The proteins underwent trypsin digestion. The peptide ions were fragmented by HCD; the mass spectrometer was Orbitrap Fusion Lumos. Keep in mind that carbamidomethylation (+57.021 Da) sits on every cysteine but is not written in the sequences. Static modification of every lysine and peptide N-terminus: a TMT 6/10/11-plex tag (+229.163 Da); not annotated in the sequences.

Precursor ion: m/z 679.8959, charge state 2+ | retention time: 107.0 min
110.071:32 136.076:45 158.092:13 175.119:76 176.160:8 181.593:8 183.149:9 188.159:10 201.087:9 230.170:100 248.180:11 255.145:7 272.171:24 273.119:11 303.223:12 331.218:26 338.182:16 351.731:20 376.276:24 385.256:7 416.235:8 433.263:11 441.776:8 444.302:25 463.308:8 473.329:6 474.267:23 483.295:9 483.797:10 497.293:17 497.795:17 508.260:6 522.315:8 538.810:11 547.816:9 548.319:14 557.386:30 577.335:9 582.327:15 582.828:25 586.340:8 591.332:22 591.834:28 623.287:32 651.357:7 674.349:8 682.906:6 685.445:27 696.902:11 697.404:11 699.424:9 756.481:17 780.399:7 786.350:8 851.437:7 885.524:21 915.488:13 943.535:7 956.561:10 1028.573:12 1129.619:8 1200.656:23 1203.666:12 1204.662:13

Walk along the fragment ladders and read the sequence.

A precursor at m/z 679.8959 with charge 2+ means a neutral mass of 1357.777 Da.

y ions, from the C-terminus, starting at water plus a proton (19.018):
y1 175.119: +156.101 = R
y 474.267: +299.148 = tentatively L/I + W, order unknown
y 674.349: +200.082 = tentatively A + E, order unknown
y 915.488: +241.139 = tentatively L/I + Q, order unknown
y 1028.573: +113.085 = L/I
MH+ minus the last y ion: 330.21 = T with the terminal +229.16

The b-ion series, read from the N-terminus, with a start of 1.007 (one proton):
b1 331.218: +330.211 = T with the terminal +229.16
b2 444.302: +113.084 = L/I
b3 557.386: +113.084 = L/I
b4 685.445: +128.059 = Q
b5 756.481: +71.036 = A
b6 885.524: +129.043 = E
b7 956.561: +71.037 = A
Last b -> MH+ - H2O (whole peptide): 384.21 = an unassigned stretch

b 956.561 plus y 175.119 differs from the neutral mass plus two protons by 228.11 = tentatively D + L/I, or E + V, or M + P, order unknown

Together the steps give TLLQAEA[228.11]R, with each open stretch written as its mass. Any L could be I.

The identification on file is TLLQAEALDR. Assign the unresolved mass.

228.11 = LD (calculated 228.111)
Its calculated mass is 1357.777 Da, and the precursor gives 1357.777.

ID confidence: 99%
Labelled peaks: y_1-NH3 = 158.09, y_1 = 175.12, intact tag = 230.17, y_2-NH3 = 273.12, a_1 = 303.22, b_1 = 331.22, b_2 = 444.30, y_4 = 474.27, b_3 = 557.39, y_6 = 674.35, b_4 = 685.45, b_5 = 756.48, b_6 = 885.52, y_8 = 915.49, b_7 = 956.56, y_9 = 1028.57
Further peaks fit a co-eluting peptide: KDYQTSPLLETQAEEHLPR [z=4] - y_2 = 272.17, y_3 = 385.26, y_4 = 522.32, y_5 = 651.36, y_6 = 780.40, y_7 = 851.44